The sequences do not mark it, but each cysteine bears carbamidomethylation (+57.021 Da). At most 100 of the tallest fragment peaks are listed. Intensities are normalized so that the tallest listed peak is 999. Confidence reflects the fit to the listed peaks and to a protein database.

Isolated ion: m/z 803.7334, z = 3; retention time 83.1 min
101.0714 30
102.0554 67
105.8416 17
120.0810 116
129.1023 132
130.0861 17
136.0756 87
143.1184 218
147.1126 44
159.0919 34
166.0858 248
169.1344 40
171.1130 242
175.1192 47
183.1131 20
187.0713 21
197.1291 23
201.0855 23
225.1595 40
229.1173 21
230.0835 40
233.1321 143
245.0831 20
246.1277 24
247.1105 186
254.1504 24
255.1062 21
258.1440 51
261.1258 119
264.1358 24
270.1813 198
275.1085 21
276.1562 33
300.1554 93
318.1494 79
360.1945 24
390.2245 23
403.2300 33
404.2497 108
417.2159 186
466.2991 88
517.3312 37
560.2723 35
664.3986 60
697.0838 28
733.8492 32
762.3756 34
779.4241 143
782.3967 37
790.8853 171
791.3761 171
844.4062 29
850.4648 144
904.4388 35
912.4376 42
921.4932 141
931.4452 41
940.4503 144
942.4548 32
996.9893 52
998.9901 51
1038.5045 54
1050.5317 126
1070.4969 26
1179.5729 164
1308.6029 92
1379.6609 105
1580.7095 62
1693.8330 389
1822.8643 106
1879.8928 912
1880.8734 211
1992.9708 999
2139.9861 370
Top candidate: GIVM(ox)IGEIGGSAEEEAADFLKEK, 99%
PTMs: oxidation on M4
Theoretical neutral mass: 2408.1781 Da
Error: +0.1 ppm
Intensity explained: 80%
Backbone bonds with an ion: 20 of 22
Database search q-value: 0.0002
Residues whose order the peaks leave open: G1-I2, A12-E13
Ion assignments:
E immonium: 102.0554
F immonium: 120.0810
y1-H2O: 129.1023
y1-NH3: 130.0861
a2: 143.1184
y1: 147.1126
b2: 171.1130
int(GE): 187.0713
int(AE): 201.0855
int(M(ox)I-CO): 233.1321
int(VM(ox)): 247.1105
y2-H2O: 258.1440
int(M(ox)I): 261.1258
b3: 270.1813
y2: 276.1562
int(IGE): 300.1554
int(M(ox)IG): 318.1494
int(IVM(ox)): 360.1945
y6^2: 390.2245
y3: 404.2497
b4: 417.2159
b5-CH4SO: 466.2991
y4: 517.3312
y5: 664.3986
y13^2: 733.8492
y14^2: 762.3756
y6: 779.4241
precursor-CH4SO^3: 782.3967
y15^2: 790.8853
y7: 850.4648
y8: 921.4932
y18-H2O^2: 931.4452
y18^2: 940.4503
y19^2: 996.9893
y20-CH4SO^2: 1038.5045
y9: 1050.5317
y20^2: 1070.4969
y10: 1179.5729
y12: 1379.6609
y16: 1693.8330
y17: 1822.8643
y18: 1879.8928
y19: 1992.9708
y20: 2139.9861

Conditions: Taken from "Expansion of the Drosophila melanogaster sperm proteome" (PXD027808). Origin (species): Drosophila melanogaster. Experimental condition: strain: w1118; material: sperm from seminal vesicles; time: 7 days old; medium: cornmeal medium. Enzymatic digestion was performed using trypsin. What were the spectra measured on? Q Exactive.